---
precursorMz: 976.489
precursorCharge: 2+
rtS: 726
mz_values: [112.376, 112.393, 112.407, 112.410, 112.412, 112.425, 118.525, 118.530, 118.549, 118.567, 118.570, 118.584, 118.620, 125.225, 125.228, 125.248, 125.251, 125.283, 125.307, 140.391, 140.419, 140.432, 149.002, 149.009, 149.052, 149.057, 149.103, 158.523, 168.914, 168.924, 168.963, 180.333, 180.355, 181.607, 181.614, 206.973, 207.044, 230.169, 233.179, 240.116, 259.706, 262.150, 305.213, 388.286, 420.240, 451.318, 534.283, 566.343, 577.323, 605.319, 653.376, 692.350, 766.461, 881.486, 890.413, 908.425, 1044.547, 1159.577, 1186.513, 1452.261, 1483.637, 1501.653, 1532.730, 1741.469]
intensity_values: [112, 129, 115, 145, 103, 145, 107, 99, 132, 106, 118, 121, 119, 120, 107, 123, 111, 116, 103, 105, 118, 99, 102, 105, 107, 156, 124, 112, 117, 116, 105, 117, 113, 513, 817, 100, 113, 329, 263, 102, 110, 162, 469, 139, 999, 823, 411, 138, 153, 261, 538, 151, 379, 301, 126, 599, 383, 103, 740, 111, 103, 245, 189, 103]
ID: (tmtpro)-N(deam)NASTDYDLSDK(tmtpro)
Conf.: secure
Elemental formula: C70[13C]14H132N16[15N]4O32
Theoretical neutral mass: 1950.9668 Da
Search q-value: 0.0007
Neutral mass: 1950.963 Da
Fragment matches: 451.318 is y1 +K(tmtpro), 566.343 is y2 +D, 653.376 is y3 +S, 766.461 is y4 +L, 881.486 is y5 +D, 1044.547 is y6 +Y, 1159.577 is y7 +D, 1532.730 is y11, 420.240 is b1 +(tmtpro)-N(deam), 534.283 is b2 +N, 605.319 is b3 +A, 692.350 is b4 +S, 908.425 is b6 +TD, 1186.513 is b8 +YD, 1501.653 is b11 +LSD, 890.413 is b6-H2O, 1483.637 is b11-H2O, 577.323 is a3, 305.213 is tag ion

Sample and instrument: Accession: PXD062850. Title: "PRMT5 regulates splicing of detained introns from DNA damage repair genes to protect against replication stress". This one is from Homo sapiens. The sample: material: Merkel cell carcinoma cells. Digestion: trypsin. Instrument and fragmentation method: Orbitrap Eclipse, HCD.